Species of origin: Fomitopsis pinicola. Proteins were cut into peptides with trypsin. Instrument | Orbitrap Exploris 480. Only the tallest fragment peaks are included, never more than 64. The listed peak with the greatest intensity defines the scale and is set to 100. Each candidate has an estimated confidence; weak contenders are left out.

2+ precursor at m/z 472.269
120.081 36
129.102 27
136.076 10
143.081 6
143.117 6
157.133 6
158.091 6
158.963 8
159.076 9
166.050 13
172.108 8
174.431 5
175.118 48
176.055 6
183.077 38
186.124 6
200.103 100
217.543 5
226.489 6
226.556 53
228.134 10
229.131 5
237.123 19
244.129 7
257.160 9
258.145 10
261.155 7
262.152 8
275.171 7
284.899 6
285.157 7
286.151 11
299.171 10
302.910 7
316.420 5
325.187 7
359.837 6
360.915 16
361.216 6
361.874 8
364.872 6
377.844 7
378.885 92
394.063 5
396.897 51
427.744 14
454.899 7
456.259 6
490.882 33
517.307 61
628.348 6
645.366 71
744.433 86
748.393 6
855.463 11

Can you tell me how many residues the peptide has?
Its length is 9 residues.

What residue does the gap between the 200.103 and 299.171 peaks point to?
The match is valine (V): gap 99.068, residue mass 99.068.

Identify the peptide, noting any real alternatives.
AQVQGVVSR
P(correct): 99%

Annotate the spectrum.
175.118: y1 | 262.152: y2 | 361.216: y3 | 517.307: y5 | 645.366: y6 | 744.433: y7 | 200.103: b2 | 299.171: b3 | 158.091: y1-NH3 | 855.463: y8-NH3 | 427.744: y8-H2O^2 | 183.077: b2-NH3 | 172.108: a2 | 228.134: int. QV | 285.157: int. VQG